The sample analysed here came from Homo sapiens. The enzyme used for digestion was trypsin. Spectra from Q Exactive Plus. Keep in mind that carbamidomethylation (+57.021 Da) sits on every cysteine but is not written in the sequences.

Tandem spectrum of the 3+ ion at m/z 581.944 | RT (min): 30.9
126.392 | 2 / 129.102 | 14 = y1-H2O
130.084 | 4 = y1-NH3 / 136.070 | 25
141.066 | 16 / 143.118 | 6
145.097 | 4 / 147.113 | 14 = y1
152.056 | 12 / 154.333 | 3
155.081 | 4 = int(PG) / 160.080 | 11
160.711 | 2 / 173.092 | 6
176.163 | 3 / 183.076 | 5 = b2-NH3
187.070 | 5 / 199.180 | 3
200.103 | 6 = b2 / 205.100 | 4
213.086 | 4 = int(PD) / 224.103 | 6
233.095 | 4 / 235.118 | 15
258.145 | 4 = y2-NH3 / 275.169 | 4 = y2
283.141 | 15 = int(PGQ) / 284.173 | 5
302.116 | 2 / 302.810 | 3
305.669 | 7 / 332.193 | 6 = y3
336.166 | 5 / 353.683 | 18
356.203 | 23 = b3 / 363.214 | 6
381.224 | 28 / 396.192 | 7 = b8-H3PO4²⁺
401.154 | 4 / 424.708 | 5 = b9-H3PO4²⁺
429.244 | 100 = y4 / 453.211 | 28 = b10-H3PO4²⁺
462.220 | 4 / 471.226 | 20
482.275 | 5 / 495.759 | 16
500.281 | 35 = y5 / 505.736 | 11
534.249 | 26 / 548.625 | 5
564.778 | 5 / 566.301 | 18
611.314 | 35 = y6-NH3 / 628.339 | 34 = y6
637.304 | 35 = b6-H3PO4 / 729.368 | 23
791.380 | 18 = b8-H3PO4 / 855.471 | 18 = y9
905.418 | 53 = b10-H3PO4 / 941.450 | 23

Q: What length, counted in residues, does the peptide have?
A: 17 amino acid residues.

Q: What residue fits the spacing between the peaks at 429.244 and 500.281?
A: Delta = 71.037; match: alanine (A) (residue mass 71.037).

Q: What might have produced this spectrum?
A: AQRPDS[Phospho]PGGGLQAPGQK (secure)

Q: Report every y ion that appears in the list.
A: y1, y2, y3, y4, y5, y6 and y9.

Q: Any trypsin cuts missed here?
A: Zero.

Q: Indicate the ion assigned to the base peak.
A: m/z 429.244 is identified as y4, representing the last 4 residues (PGQK), charge 1+.

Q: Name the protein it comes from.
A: Intracellular hyaluronan-binding protein 4 (HABP4, Q5JVS0), residues 103 to 119.